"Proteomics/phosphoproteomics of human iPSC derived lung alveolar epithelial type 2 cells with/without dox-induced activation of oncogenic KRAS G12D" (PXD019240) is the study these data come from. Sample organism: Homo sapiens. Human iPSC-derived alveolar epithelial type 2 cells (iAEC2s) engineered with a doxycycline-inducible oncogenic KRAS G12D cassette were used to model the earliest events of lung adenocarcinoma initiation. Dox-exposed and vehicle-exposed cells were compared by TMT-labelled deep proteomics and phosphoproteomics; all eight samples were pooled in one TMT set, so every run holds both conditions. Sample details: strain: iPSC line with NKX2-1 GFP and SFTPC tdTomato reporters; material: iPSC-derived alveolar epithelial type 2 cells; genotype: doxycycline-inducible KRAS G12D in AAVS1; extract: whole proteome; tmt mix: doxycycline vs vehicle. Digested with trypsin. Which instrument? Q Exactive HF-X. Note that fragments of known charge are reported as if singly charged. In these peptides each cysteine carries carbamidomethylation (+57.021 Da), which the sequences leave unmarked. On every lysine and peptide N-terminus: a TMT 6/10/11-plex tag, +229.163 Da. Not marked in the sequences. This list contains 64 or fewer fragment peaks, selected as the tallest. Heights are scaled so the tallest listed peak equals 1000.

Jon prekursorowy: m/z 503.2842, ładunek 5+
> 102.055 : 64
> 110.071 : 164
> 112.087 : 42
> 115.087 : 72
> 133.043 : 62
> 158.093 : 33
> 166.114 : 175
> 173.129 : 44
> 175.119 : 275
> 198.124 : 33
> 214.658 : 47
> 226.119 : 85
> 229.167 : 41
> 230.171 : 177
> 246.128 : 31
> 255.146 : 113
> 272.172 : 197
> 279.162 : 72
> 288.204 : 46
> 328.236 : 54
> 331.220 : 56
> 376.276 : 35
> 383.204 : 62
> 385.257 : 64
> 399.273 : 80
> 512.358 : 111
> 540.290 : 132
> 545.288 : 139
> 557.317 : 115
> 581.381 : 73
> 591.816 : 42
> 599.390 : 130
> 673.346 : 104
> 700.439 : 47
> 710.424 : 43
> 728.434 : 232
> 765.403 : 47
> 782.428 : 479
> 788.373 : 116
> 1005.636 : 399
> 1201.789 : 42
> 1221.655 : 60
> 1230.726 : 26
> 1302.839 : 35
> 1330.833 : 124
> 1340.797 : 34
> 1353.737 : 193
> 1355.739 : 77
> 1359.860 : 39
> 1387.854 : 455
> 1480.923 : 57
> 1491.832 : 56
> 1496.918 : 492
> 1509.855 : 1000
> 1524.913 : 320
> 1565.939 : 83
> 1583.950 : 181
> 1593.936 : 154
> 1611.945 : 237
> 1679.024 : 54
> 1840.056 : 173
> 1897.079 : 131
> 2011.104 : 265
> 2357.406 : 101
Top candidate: EKQKEGHSLDGACIPR, very high
Calculated mass: 2511.3836 Da
Share of listed intensity explained: 46%
Bond coverage: 12 of 15
Protein: Uncharacterized protein KIAA1671 (KIAA1671, Q9BY89)
Protein positions: 542-557
Organism: Homo sapiens
Annotation: {"imm. E": 102.055, "imm. H": 110.071, "imm. R-NH3": 112.087, "imm. C(cam)": 133.043, "y1-NH3": 158.093, "y1": 175.119, "tag ion": 230.171, "y2-NH3": 255.146, "y2": 272.172, "a1": 331.220, "y3": 385.257, "y4": 545.288, "y6": 673.346, "y7": 788.373, "b4": 1201.789, "a5": 1302.839, "b5": 1330.833, "a6": 1359.860, "b6": 1387.854, "a7": 1496.918, "b7": 1524.913, "a8": 1583.950, "b8-H2O": 1593.936, "b8": 1611.945, "b10": 1840.056, "b11": 1897.079}